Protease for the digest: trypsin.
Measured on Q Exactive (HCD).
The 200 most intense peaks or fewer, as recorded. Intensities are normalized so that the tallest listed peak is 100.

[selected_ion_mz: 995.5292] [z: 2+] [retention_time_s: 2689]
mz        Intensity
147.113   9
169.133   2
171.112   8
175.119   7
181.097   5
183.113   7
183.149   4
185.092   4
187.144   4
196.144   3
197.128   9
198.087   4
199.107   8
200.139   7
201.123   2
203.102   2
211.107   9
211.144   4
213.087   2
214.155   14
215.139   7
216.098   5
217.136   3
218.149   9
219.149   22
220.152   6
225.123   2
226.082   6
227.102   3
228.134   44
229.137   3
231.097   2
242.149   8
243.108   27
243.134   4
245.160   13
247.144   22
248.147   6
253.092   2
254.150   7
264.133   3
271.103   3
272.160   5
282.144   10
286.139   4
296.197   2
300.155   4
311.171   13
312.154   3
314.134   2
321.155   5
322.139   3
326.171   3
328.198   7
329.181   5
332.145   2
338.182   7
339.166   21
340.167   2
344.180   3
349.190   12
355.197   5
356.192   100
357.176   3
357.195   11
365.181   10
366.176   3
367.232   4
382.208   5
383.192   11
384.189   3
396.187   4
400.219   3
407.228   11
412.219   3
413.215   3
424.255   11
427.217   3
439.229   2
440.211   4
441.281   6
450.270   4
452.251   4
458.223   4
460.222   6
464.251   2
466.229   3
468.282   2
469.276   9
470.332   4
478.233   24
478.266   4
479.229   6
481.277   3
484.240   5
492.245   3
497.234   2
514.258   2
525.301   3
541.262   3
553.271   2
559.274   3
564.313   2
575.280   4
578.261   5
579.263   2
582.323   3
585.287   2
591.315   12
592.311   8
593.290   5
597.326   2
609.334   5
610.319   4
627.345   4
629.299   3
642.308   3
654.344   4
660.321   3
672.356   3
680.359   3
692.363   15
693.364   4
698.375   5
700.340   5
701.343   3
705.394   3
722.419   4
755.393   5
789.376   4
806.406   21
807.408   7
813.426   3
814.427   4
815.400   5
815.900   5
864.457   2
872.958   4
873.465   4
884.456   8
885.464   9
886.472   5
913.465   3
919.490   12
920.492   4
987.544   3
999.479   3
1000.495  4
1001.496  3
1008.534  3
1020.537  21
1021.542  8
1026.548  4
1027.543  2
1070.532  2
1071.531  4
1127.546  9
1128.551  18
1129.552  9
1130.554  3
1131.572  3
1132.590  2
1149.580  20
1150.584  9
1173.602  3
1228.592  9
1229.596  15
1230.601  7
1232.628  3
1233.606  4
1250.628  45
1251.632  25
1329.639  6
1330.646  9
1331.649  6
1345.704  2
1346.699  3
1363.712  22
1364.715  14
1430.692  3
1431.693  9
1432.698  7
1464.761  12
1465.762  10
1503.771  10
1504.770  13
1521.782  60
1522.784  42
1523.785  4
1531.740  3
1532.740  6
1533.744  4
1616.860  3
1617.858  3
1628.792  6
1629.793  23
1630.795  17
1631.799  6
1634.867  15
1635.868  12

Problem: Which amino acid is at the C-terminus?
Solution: It is lysine (K).

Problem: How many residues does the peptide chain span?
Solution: Residues: 18.

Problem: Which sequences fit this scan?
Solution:
  LNQIGTLTETLNTIEMAK (99%)

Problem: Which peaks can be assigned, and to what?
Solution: 147.113 [y1+] | 171.112 [int(IG)] | 187.144 [int(TL-CO)] | 197.128 [int(TL-H2O)] | 198.087 [int(NT-H2O)] | 200.139 [a2+] | 201.123 [y2-NH3+] | 203.102 [int(TE-CO)] | 211.107 [b2-NH3+] | 213.087 [int(TE-H2O)] | 214.155 [int(QI-CO)] | 215.139 [int(TL)] | 216.098 [int(NT)] | 218.149 [y2+] | 225.123 [int(IE-H2O)] | 228.134 [b2+] | 229.137 [b2+ isotope] | 231.097 [int(TE)] | 242.149 [int(QI)] | 243.108 [int(NQ)] | 243.134 [int(IE)] | 254.150 [int(IGT-H2O)] | 272.160 [int(IGT)] | 311.171 [int(TLN-H2O)] | 314.134 [int(TET-H2O)] | 326.171 [int(LTE-H2O)] | 328.198 [a3+] | 329.181 [int(TLN)] | 332.145 [int(TET)] | 338.182 [b3-H2O+] | 339.166 [b3-NH3+] | 340.167 [b3-NH3+ isotope] | 344.180 [int(LTE)] | 349.190 [y3+] | 356.192 [b3+] | 357.195 [b3+ isotope] | 400.219 [int(QIGT)] | 413.215 [int(NQIG)] | 441.281 [a4+] | 452.251 [b4-NH3+] | 458.223 [int(ETLN)] | 460.222 [y4-H2O+] | 469.276 [b4+] | 478.233 [y4+] | 591.315 [y5+] | 609.334 [b6-H2O+] | 610.319 [b6-NH3+] | 627.345 [b6+] | 692.363 [y6+] | 693.364 [y6+ isotope] | 722.419 [b7-H2O+] | 789.376 [y7-NH3+] | 806.406 [y7+] | 807.408 [y7+ isotope] | 872.958 [y16-H2O++] | 873.465 [y16-H2O++ isotope] | 919.490 [y8+] | 920.492 [y8+ isotope] | 1020.537 [y9+] | 1021.542 [y9+ isotope] | 1131.572 [y10-H2O+] | 1149.580 [y10+] | 1150.584 [y10+ isotope] | 1233.606 [y11-NH3+] | 1250.628 [y11+] | 1251.632 [y11+ isotope] | 1345.704 [y12-H2O+] | 1346.699 [y12-H2O+ isotope] | 1363.712 [y12+] | 1364.715 [y12+ isotope] | 1464.761 [y13+] | 1465.762 [y13+ isotope] | 1503.771 [y14-H2O+] | 1504.770 [y14-H2O+ isotope] | 1521.782 [y14+] | 1522.784 [y14+ isotope] | 1523.785 [y14+ 2nd isotope] | 1616.860 [y15-H2O+] | 1617.858 [y15-H2O+ isotope] | 1634.867 [y15+] | 1635.868 [y15+ isotope]

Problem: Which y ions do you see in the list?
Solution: y1, y2, y3, y4, y5, y6, y7, y8, y9, y10, y11, y12, y13, y14 and y15.

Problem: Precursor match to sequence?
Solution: Theoretical m/z = 995.5299, thus error = -0.7 ppm.

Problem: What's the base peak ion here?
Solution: You are looking at b3+ at m/z 356.192, which corresponds to the first 3 residues (LNQ), charge 1+.

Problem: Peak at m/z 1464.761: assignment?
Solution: The peak at m/z 1464.761 belongs to y13+, i.e. the last 13 residues (TLTETLNTIEMAK), charge 1+.